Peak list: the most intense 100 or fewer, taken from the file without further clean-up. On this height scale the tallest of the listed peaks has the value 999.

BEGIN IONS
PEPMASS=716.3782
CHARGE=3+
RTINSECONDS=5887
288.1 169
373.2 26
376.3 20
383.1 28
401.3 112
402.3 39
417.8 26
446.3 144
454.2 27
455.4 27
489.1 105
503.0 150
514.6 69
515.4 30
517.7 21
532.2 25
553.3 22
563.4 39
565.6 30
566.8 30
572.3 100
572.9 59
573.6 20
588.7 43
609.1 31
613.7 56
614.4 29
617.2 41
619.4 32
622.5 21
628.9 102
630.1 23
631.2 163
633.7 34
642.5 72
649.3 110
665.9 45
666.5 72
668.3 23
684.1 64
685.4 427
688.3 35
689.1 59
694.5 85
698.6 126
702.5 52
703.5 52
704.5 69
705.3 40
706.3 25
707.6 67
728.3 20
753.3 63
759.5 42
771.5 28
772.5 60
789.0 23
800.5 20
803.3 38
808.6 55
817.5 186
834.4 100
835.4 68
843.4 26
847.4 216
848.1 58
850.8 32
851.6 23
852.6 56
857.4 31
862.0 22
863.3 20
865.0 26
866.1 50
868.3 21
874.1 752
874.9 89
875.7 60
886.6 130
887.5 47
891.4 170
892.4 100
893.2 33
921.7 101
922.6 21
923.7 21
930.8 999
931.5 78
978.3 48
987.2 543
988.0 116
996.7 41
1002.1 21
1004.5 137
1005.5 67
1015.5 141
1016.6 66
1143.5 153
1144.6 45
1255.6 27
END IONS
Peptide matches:
1. (+229.16)-SLM(+15.99)EQGIQEDEQLLLR (99%)
Mods: a TMT 6/10/11-plex tag on the N-terminus and oxidation on M3; Molecular formula: C88[13C]4H156N23[15N]O32S; Bond coverage: 11 of 15; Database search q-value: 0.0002; Source protein: Fermitin family homolog 1 (FERMT1, Q9BQL6); Residues: 256-271; Precursor neutral mass: 2146.113 Da; Residues whose order the peaks leave open: S1-Q5
Labelled peaks: 288.1 -> y2, 401.3 -> y3, 446.3 -> b6++, 503.0 -> b7++, 572.3 -> y9++, 628.9 -> y10++, 631.2 -> b9++, 642.5 -> y5, 688.3 -> b4-H2O, 771.5 -> y6, 817.5 -> b12++, 834.4 -> b5, 835.4 -> b5 M+1, 874.1 -> b13++, 886.6 -> y7, 887.5 -> y7 M+1, 891.4 -> b6, 892.4 -> b6 M+1, 921.7 -> b14-H2O++, 930.8 -> b14++, 987.2 -> b15++, 1004.5 -> b7, 1005.5 -> b7 M+1, 1015.5 -> y8, 1016.6 -> y8 M+1, 1143.5 -> y9, 1144.6 -> y9 M+1

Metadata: The specimen is from Homo sapiens. The sample: fraction: 17. The peptides result from digestion with trypsin. Instrument = Orbitrap Fusion Lumos; fragmentation = CID. The fragment scans are low resolution (about ±0.5 m/z).